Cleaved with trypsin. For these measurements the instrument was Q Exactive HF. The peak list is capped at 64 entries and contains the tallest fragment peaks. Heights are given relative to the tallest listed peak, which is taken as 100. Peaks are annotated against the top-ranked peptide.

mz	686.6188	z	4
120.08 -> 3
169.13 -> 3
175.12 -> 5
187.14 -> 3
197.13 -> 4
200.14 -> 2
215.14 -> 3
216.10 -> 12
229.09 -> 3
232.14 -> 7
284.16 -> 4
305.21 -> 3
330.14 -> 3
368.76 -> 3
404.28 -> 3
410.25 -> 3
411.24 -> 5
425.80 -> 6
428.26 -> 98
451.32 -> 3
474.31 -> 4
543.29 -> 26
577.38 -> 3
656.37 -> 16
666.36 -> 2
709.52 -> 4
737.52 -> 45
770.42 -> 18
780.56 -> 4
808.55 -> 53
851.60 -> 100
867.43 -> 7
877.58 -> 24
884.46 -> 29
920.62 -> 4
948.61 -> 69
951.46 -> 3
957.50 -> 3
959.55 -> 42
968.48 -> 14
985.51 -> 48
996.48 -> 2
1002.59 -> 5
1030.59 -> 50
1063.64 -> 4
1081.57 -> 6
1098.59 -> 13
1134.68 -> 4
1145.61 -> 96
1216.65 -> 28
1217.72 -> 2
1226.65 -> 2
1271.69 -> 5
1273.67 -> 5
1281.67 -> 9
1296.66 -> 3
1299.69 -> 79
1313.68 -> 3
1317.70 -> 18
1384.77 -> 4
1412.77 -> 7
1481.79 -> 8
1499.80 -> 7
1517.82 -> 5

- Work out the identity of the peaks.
  y1 175.12, y2 232.14, y4 428.26, y5 543.29, y6 656.37, y7 770.42, y8 884.46, y9 985.51, y10 1098.59, y11 1226.65, y12 1313.68, b1 737.52, b2 808.55, b3 959.55, b4 1030.59, b5 1145.61, b6 1216.65, b7 1317.70, b9 1517.82, y4-18 410.25, y4-17 411.24, y8-17 867.43, y9-17 968.48, y10-17 1081.57, y12-17 1296.66, b7-18 1299.69, b8-18 1412.77, b9-18 1499.80, a1 709.52, a2 780.56, a4 1002.59, internal PV-28 169.13, internal TL-28 187.14, internal PV 197.13, internal TL 215.14, internal SQ 216.10, internal NN 229.09, internal TNN 330.14, cleaved tag 305.21

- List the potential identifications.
    [+304.2071]-K[+304.2071]AC[+47.9847]ADATLSQITNNIDPVGR - 90%

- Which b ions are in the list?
  b1, b2, b3, b4, b5, b6, b7 and b9.

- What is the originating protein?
  Guanine nucleotide-binding protein G(I)/G(S)/G(T) subunit beta-1 (Gnb1, P54311), residues 23 to 42 (other genes whose proteins hold it: 1).

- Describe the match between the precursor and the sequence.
  -0.2 ppm, based on a calculated m/z of 686.6190.

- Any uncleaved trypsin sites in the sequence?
  No cut occurred after K1, so the count is 1.